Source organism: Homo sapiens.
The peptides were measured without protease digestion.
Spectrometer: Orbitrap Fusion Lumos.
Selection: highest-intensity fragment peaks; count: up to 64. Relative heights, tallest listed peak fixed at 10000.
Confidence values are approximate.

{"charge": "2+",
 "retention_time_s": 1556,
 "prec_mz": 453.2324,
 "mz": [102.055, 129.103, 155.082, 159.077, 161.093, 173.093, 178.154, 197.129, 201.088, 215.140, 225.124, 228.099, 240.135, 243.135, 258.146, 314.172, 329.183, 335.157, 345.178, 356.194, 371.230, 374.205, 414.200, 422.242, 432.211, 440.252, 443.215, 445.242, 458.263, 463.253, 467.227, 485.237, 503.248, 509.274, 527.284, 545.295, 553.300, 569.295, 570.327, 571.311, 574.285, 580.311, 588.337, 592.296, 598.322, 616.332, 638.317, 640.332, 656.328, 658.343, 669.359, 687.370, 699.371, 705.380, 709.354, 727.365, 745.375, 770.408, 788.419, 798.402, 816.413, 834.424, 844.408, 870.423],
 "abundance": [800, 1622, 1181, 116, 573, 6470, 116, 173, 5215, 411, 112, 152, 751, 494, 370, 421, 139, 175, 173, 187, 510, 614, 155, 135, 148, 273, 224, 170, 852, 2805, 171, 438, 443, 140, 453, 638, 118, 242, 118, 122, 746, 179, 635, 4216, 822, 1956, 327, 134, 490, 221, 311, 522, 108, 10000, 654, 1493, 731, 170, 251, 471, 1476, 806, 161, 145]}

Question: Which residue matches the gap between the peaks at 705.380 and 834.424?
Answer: For a gap of 129.044, the match is glutamate (E), with residue mass 129.043.

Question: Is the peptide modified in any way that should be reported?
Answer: No, none.

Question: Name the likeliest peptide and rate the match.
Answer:
1. AELEKSSAA: 0.99

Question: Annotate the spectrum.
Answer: y7 = 705.38, a2 = 173.09, b2 = 201.09, y6 = 592.30, y5 = 463.25, b7-H2O = 727.37, b8 = 816.41, internal LEKS = 458.26, y8 = 834.42, imm. E = 102.06, internal EK-H2O = 240.14, y6-H2O = 574.29, b7 = 745.38, internal KSSA = 374.21, y2 = 161.09, y7-H2O = 687.37, internal LEK = 371.23, internal EL = 243.14, b8-H2O = 798.40, b3 = 314.17, internal EL-CO = 215.14, internal EK = 258.15, a8 = 788.42, b4 = 443.22, b6 = 658.34, y4 = 335.16, internal EKS = 345.18, y5-H2O = 445.24, internal EKSS = 432.21, b6-H2O = 640.33, b5 = 571.31, b5-H2O = 553.30, internal SA = 159.08, internal EL-H2O = 225.12

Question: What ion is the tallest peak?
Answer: m/z 705.380 represents y7, namely the last 7 residues (LEKSSAA), charge 1+.

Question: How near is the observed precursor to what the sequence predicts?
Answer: The calculated m/z comes out at 453.2324, for an error of +0.1 ppm.